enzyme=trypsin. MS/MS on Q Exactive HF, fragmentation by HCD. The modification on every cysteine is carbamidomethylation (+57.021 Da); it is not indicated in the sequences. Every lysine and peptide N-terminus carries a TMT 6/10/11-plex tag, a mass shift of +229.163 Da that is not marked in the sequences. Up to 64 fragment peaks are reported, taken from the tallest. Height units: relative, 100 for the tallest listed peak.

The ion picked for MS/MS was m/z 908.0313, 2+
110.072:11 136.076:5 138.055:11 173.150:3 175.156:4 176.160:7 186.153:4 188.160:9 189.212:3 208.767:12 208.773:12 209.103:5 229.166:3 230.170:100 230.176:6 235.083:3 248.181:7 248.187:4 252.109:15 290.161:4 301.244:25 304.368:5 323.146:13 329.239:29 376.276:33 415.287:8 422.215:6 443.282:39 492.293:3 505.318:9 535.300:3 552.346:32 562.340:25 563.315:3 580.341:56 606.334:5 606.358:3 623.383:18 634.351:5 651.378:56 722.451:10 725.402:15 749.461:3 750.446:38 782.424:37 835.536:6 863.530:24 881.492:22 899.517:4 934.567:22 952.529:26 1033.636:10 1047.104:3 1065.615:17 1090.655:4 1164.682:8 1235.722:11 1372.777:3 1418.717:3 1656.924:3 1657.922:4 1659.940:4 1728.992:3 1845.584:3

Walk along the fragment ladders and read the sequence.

Precursor m/z 908.0313 at 2+ works out to 1814.048 Da neutral mass.

y-ion ladder, read starting at the C-terminus, from H2O plus a proton (19.018):
y1 376.276: +357.258 = K(+229.16)
y2 505.318: +129.042 = E
y3 562.340: +57.022 = G
y4 725.402: +163.062 = Y
y5 782.424: +57.022 = G
y6 881.492: +99.068 = V
y7 952.529: +71.037 = A
y8 1065.615: +113.086 = L/I
y9 1164.682: +99.067 = V
y10 1235.722: +71.040 = A
y11 1372.777: +137.055 = H
Gap from the last y ion to MH+: 442.28 = a gap consistent with G + R, or N + V, after taking off the terminal +229.16

b ions read from the N-terminal end; the starting point is a proton (1.007):
b1 329.239: +328.232 = V with the terminal +229.16
b2 443.282: +114.043 = N
b3 580.341: +137.059 = H
b4 651.378: +71.037 = A
b5 750.446: +99.068 = V
b6 863.530: +113.084 = L/I
b7 934.567: +71.037 = A
b8 1033.636: +99.069 = V
b9 1090.655: +57.019 = G

Peptide: VNHAVLAVGYGEK | calculated mass: 1814.046 Da. The ladders do not distinguish L from I.

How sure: secure
Peak identities: immonium H (110.072) | immonium Y (136.076) | int. HA (209.103) | intact tag (230.170) | int. NH (252.109) | a1 (301.244) | int. NHA (323.146) | b1 (329.239) | y1 (376.276) | a2 (415.287) | int. NHAV (422.215) | b2 (443.282) | y2 (505.318) | a3 (552.346) | y3 (562.340) | b3-NH3 (563.315) | b3 (580.341) | a4 (623.383) | b4-NH3 (634.351) | b4 (651.378) | a5 (722.451) | y4 (725.402) | b5 (750.446) | y5 (782.424) | a6 (835.536) | b6 (863.530) | y6 (881.492) | prec-NH3 2+ (899.517) | b7 (934.567) | y7 (952.529) | b8 (1033.636) | y8 (1065.615) | b9 (1090.655) | y9 (1164.682) | y10 (1235.722) | y11 (1372.777)